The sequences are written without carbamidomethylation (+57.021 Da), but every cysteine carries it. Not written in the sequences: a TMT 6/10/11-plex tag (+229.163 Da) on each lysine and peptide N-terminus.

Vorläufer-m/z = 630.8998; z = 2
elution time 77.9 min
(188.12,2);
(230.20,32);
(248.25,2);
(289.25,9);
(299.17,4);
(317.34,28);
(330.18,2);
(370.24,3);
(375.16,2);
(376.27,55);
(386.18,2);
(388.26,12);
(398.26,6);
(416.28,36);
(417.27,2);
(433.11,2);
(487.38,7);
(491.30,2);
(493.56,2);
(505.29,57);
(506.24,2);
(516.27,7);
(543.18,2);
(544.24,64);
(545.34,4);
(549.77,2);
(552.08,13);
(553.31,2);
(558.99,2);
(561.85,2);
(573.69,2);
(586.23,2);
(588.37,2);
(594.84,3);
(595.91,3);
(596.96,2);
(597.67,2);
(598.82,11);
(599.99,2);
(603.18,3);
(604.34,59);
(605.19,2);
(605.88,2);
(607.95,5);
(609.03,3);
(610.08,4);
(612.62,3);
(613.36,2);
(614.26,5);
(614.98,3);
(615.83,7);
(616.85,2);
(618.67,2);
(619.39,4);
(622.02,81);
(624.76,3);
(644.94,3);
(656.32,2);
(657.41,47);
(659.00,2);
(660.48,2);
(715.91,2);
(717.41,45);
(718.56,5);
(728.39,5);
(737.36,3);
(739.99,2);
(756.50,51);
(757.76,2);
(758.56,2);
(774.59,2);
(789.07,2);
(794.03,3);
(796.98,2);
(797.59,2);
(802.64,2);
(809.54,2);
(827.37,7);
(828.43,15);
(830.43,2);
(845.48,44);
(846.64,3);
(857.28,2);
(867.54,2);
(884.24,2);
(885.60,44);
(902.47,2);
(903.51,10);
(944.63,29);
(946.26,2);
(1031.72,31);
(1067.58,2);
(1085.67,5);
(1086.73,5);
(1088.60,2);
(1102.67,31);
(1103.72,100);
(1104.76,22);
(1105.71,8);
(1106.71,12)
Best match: SVQLVEK (prob. 0.99)
Molecular formula: C51[13C]8H103N11[15N]2O16; Theoretical neutral mass: 1259.7855 Da; Explained intensity: 62%; Bonds covered: 6 of 6; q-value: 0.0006; Protein's organism: Paratrimastix pyriformis; Neutral mass: 1259.785 Da; Order not shown by the fragments: none
Peak labels: a_1 289.25 | b_1 317.34 | y_1 376.27 | a_2 388.26 | b_2-H2O 398.26 | b_2 416.28 | b_2 isotope 417.27 | y_2-H2O 487.38 | y_2 505.29 | y_2 isotope 506.24 | a_3 516.27 | b_3 544.24 | b_3 isotope 545.34 | y_3 604.34 | y_3 isotope 605.19 | p-H2O 2+ 622.02 | b_4 657.41 | y_4 717.41 | y_4 isotope 718.56 | b_5 756.50 | y_5-NH3 828.43 | y_5 845.48 | y_5 isotope 846.64 | b_6-H2O 867.54 | b_6 885.60 | y_6 944.63

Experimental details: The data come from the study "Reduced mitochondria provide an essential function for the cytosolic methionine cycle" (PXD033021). The sample analysed here came from Paratrimastix pyriformis. Sample details: material: cells; tmt channels: differential centrifugation subcellular fractions (LOPIT). Digestion protease: trypsin. Which instrument and fragmentation? Orbitrap Fusion and CID. Fragment tolerance: 0.5 m/z.